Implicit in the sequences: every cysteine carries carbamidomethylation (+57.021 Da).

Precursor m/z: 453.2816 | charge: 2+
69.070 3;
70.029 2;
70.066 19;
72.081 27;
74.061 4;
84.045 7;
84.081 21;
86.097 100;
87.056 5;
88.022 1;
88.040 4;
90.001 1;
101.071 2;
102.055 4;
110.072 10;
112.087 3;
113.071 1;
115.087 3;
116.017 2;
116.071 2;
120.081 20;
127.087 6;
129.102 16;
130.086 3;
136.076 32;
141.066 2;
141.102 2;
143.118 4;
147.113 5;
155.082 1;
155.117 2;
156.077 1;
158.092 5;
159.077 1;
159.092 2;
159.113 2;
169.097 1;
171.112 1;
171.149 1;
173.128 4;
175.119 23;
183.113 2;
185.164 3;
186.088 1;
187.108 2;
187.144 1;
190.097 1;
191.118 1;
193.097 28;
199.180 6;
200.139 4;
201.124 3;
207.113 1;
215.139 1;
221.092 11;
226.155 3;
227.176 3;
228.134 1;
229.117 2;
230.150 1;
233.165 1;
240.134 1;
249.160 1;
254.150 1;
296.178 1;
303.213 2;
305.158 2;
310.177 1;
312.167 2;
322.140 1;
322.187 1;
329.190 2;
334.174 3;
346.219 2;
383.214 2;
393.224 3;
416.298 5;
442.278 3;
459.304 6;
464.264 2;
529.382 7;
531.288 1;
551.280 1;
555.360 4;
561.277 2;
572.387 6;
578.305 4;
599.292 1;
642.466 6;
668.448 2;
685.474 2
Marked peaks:
y1+ +R	175.119
y2+ +K(carb)	346.219
y3+ +I	459.304
y4+ +L	572.387
y5+ +L	685.474
b2+ +GY	221.092
b3+ +L	334.174
y1-NH3+	158.092
y2-NH3+	329.190
y3-NH3+	442.278
y4-NH3+	555.360
y5-NH3+	668.448
a2+	193.097
int. LL-CO	199.180
int. LL	227.176
imm(L/I)	86.097
imm(R-NH3)	112.087
imm(Y)	136.076
Plausible peptides:
  GYLLIK(carb)R [0.30]
  GYLILK(carb)R [0.30]
  GYLLLK(carb)R [0.30]
These differ only by I and L, which have the same mass.
Neutral mass: 904.549 Da

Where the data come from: The digestion used trypsin. Precursors were fragmented using HCD.